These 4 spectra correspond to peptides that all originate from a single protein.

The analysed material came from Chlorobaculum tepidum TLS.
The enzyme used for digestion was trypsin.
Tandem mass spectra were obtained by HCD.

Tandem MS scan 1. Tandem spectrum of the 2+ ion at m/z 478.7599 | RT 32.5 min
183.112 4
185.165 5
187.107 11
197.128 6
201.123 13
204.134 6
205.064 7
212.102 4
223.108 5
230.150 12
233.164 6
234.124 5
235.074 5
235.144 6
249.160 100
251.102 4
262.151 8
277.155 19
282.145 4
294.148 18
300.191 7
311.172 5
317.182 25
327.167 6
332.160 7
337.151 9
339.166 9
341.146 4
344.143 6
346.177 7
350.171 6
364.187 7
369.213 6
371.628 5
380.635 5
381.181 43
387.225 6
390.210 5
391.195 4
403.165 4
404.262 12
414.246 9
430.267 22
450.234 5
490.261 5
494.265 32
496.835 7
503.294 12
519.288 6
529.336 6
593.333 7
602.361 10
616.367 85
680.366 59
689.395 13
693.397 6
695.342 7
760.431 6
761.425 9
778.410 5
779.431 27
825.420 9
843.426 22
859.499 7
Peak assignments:
mz,ion
294.15,y2 +M[Oxidation]K
381.18,y3 +S
494.27,y4 +I
593.33,y5 +V
680.37,y6 +S
843.43,y7 +Y
277.16,b2 +IY
364.19,b3 +S
230.15,y2-CH4SO
317.18,y3-CH4SO
430.27,y4-CH4SO
529.34,y5-CH4SO
616.37,y6-CH4SO
779.43,y7-CH4SO
825.42,y7-H2O
346.18,b3-H2O
249.16,a2
300.19,internal SVI
332.16,internal YSV-H2O
350.17,internal YSV
387.23,internal SVIS
Suggested sequence: IYSVISM[Oxidation]K [high, 99%]

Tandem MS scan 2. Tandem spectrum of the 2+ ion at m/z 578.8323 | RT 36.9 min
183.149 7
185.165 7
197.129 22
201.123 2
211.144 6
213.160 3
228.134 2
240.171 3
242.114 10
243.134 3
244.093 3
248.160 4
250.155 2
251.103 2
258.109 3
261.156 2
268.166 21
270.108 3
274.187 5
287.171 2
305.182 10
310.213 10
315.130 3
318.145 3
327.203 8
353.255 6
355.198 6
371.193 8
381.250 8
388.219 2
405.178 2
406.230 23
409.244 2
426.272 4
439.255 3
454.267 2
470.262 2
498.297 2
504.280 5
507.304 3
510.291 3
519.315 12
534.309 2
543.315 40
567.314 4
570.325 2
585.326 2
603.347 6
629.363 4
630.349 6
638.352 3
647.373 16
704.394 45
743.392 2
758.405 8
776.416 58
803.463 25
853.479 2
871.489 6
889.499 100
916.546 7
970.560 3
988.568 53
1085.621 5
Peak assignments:
mz,ion
248.16,y2 +TK
305.18,y3 +G
406.23,y4 +T
519.32,y5 +I
647.37,y6 +Q
776.42,y7 +E
889.50,y8 +L
988.57,y9 +V
1085.62,y10 +P
543.32,y10++
268.17,b3 +APV
381.25,b4 +L
510.29,b5 +E
638.35,b6 +Q
287.17,y3-H2O
388.22,y4-H2O
629.36,y6-H2O
630.35,y6-NH3
758.41,y7-H2O
871.49,y8-H2O
970.56,y9-H2O
534.31,y10-H2O++
250.16,b3-H2O
240.17,a3
353.26,a4
570.33,prec-NH3++
185.17,internal VL-CO
197.13,internal PV
213.16,internal VL
243.13,internal LE
258.11,internal EQ
310.21,internal PVL
371.19,internal LEQ
439.26,internal PVLE
470.26,internal VLEQ
567.31,internal PVLEQ
Suggested sequence: APVLEQITGTK [high, 99%]
Likely co-fragmented peptide: SGPLVTVTEVR (2+, m/z 579.33): b3 242.11, y2 274.19, b4 355.20, b5 454.27, y4 504.28, y5 603.35, y6 704.39, y7 803.46, y8 916.55

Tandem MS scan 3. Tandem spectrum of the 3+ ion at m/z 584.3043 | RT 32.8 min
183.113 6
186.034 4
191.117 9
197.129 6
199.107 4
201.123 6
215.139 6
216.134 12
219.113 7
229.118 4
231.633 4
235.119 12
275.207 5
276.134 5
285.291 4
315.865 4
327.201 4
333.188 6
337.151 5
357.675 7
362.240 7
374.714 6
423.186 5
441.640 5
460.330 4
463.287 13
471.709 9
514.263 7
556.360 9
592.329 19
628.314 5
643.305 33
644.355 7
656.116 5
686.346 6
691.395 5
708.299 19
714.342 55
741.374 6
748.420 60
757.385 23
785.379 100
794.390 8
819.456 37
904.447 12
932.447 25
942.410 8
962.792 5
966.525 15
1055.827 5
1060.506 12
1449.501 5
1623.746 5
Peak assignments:
mz,ion
275.21,y2 +KK
362.24,y3 +S
463.29,y4 +T
592.33,y5 +E
691.40,y6 +V
748.42,y7 +G
374.71,y7++
819.46,y8 +A
966.53,y9 +F
514.26,b4
643.31,b5 +E
714.34,b6 +A
357.68,b6++
785.38,b7 +A
932.45,b8 +F
1060.51,b10 +AG
794.39,b15-NH3++
686.35,a6
757.39,a7
904.45,a8
191.12,internal AF-CO
201.12,internal EV-CO
216.13,internal SK
219.11,internal AF
229.12,internal EV
276.13,internal FAG
Suggested sequence: REEVEAAFAGVETSKK [high, 99%]

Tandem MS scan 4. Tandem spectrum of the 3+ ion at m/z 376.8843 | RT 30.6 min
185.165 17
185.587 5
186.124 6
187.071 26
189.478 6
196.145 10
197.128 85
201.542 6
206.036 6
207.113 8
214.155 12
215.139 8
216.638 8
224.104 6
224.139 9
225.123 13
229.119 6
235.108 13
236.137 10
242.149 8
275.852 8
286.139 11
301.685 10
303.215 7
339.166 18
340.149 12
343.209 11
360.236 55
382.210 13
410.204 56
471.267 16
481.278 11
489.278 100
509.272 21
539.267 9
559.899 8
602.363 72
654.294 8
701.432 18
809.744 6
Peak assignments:
mz,ion
303.22,y2 +KR
360.24,y3 +G
489.28,y4 +E
602.36,y5 +I
301.69,y5++
701.43,y6 +V
242.15,b2 +QL
343.21,y3-NH3
471.27,y4-H2O
236.14,y4-H2O++
224.14,b2-H2O
225.12,b2-NH3
339.17,b3-H2O
340.15,b3-NH3
410.20,b4-H2O
509.27,b5-H2O
214.16,a2
186.12,internal GK
187.07,internal DA
229.12,internal LD
286.14,internal DAV
Suggested sequence: QLDAVIEGKR [high, 99%]

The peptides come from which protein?
Exonuclease SbcC (sbcC, Q8KDA7).

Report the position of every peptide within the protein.
APVLEQITGTK (170-180), IYSVISMK (181-188), QLDAVIEGKR (360-369), REEVEAAFAGVETSKK (846-861).

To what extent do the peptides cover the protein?
They cover 4% of the protein, 45 of its 1222 residues.